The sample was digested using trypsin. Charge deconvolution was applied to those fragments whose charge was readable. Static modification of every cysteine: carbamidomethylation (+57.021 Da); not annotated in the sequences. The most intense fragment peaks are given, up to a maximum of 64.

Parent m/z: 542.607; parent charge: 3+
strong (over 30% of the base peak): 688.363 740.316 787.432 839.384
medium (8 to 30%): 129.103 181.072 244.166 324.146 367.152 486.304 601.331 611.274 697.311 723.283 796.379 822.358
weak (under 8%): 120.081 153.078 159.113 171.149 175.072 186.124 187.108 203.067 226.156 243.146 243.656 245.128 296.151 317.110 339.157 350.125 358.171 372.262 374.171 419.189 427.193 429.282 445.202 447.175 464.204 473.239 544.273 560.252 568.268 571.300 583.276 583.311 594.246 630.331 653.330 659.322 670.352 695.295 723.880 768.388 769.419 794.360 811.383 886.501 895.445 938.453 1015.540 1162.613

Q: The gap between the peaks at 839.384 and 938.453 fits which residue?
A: Gap: 99.069 | Match: valine (V) | Residue mass: 99.068

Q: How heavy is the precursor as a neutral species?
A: Computed: 1624.799 Da. Method: (m/z − 1.00728) × 3.

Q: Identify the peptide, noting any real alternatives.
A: [Carbamyl]-HWPFEVVSDGGKPK
Match confidence: strong

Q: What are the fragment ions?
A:
y7: 688.363
b5: 740.316
y8: 787.432
b6: 839.384
b2: 367.152
y5: 486.304
y6: 601.331
y1-H2O: 129.103
b4: 611.274
b1: 181.072
y2: 244.166
y9: 886.501
b3: 464.204
internal-WPFE: 560.252
internal-GK: 186.124
internal-PFEV: 473.239
internal-GGK: 243.146
a1: 153.078
y12(2+): 630.331
y7-H2O: 670.352
imm(F): 120.081
internal-PFE: 374.171
y8-H2O: 769.419
internal-SDGG: 317.110
internal-DGGK: 358.171
y2-H2O: 226.156
internal-SD: 203.067
internal-VS: 187.108
a4: 583.276
y10: 1015.540
y4: 429.282
a2: 339.157
internal-PF: 245.128
y11: 1162.613
internal-VS-CO: 159.113
y3: 372.262
y5(2+): 243.656
b7: 938.453
b2-H2O(2+): 175.072

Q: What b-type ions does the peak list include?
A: b1, b2, b3, b4, b5, b6 and b7.

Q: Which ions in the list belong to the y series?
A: y2, y3, y4, y5, y6, y7, y8, y9, y10, y11 and y12.

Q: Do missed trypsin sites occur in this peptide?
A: No.

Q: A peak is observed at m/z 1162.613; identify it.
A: At m/z 1162.613 the ion is y11, which denotes the last 11 residues (FEVVSDGGKPK), charge 1+.